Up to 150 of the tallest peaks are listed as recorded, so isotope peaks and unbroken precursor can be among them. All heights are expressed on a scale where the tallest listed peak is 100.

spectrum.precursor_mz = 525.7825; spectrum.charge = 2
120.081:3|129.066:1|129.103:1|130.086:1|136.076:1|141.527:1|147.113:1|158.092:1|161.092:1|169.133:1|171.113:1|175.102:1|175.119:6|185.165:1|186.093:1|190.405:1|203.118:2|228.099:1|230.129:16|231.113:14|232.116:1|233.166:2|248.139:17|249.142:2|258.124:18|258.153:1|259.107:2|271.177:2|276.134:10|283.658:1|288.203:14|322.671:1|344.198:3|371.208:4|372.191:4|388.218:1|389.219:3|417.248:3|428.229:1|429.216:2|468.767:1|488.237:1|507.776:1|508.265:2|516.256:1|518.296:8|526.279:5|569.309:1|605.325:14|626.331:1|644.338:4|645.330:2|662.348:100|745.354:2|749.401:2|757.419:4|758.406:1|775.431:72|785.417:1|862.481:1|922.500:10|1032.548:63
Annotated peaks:
m/z 175.119: y1
m/z 288.203: y2
m/z 417.248: y3
m/z 518.296: y4
m/z 605.325: y5
m/z 662.348: y6
m/z 775.431: y7
m/z 388.218: y7++
m/z 922.500: y8
m/z 276.134: b2
m/z 389.219: b3
m/z 158.092: y1-NH3
m/z 271.177: y2-NH3
m/z 644.338: y6-H2O
m/z 322.671: y6-H2O++
m/z 757.419: y7-H2O
m/z 758.406: y7-NH3
m/z 258.124: b2-H2O
m/z 259.107: b2-NH3
m/z 371.208: b3-H2O
m/z 372.191: b3-NH3
m/z 428.229: b4-H2O
m/z 429.216: b4-NH3
m/z 745.354: b7-H2O
m/z 248.139: a2
m/z 171.113: internal IG
m/z 120.081: immonium F
m/z 249.142: a2 iso1
Plausible peptides:
#1 QFIGSTELR (secure, 99%)
Precursor error: -0.1 ppm | Intensity explained: 72% | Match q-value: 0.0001 | Species: Trichoplusia ni | Measured neutral mass: 1049.550 Da

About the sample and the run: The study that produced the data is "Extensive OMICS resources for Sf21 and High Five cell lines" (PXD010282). Species listed for the study: Spodoptera frugiperda and Trichoplusia ni. Recorded for this sample: strain: High Five; material: cells; extract: tryptic peptides, high pH reversed-phase prefractionated; method: MaxQuant Andromeda peak list, HCD FTMS. Peptides were produced with trypsin as the protease. Note that fragments of known charge are reported as if singly charged.